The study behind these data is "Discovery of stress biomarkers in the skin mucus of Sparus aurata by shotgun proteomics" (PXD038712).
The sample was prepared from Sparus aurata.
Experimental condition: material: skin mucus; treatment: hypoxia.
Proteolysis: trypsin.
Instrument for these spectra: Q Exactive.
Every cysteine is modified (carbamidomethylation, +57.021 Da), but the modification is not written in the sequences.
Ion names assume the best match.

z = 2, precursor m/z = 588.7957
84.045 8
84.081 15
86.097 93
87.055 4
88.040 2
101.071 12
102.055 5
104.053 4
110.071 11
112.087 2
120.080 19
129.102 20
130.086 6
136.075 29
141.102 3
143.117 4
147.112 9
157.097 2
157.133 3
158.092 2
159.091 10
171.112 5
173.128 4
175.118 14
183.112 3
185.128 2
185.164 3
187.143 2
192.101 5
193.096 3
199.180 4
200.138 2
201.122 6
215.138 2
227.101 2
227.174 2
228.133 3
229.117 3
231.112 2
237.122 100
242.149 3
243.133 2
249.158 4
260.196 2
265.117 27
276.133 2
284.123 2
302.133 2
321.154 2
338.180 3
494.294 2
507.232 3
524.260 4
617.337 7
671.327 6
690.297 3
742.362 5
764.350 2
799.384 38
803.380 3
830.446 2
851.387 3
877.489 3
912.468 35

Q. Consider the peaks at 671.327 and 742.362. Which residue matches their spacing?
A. The distance between the peaks is 71.035, which fits the residue mass of alanine (A), 71.037.

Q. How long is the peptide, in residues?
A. Length: 9 residues.

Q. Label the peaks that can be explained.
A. Imm-L/I (86.10), Imm-R-NH3 (112.09), Imm-F (120.08), Imm-Y (136.08), internal-LG-CO (143.12), y1-NH3 (158.09), Imm-W (159.09), internal-LG (171.11), y1 (175.12), a2 (237.12), internal-LGA (242.15), b2 (265.12), internal-GAF (276.13), y2-NH3 (321.15), y2 (338.18), y3-NH3 (507.23), y3 (524.26), y4 (671.33), y5 (742.36), y6 (799.38), y7 (912.47)

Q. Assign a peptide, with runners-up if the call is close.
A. TYLGAFWYR
Confidence: high

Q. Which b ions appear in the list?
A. b2.

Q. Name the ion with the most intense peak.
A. m/z 237.122 is a2: the first 2 residues (TY), charge 1+, minus CO.